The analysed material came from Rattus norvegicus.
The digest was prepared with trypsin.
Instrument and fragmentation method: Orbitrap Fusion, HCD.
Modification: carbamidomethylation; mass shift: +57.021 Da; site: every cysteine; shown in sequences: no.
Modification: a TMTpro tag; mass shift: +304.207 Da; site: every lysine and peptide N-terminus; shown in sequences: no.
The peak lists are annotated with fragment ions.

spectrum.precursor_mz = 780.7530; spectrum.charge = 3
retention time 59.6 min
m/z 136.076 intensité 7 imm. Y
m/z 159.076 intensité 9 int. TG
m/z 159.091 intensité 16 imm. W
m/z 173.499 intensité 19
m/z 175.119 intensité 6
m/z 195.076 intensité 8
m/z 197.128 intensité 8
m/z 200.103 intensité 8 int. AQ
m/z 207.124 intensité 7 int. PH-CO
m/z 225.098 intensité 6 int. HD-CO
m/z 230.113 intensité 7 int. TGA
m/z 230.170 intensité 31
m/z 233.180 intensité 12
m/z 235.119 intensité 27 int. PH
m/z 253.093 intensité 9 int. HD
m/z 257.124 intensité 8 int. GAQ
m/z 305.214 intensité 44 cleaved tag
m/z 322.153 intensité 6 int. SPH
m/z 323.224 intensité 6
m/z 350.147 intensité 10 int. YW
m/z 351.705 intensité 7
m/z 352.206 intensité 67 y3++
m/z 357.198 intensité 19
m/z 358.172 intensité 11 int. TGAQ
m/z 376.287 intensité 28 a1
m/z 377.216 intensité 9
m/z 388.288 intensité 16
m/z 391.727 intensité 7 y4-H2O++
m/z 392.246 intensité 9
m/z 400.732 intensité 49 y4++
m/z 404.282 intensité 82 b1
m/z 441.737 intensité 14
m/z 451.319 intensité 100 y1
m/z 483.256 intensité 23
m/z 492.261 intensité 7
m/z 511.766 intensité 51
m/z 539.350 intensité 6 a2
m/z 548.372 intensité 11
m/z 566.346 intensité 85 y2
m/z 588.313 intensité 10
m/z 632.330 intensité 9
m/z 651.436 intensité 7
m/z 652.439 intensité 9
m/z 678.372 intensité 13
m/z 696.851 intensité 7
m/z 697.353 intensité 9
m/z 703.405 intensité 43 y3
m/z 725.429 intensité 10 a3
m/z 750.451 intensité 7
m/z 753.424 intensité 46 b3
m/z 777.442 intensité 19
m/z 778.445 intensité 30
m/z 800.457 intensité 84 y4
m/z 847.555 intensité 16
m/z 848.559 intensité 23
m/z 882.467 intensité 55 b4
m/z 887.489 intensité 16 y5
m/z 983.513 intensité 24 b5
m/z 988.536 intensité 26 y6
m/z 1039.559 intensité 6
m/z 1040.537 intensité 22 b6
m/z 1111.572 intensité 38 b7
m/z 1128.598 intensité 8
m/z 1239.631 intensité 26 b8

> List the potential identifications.
VYWETGAQITSPHDK [high, 99%]
Probable second peptide in the scan: SAASGVPYHSEVPVSLK [z=3] - y3 651.436, b5 678.372, b6 777.442, y5 847.555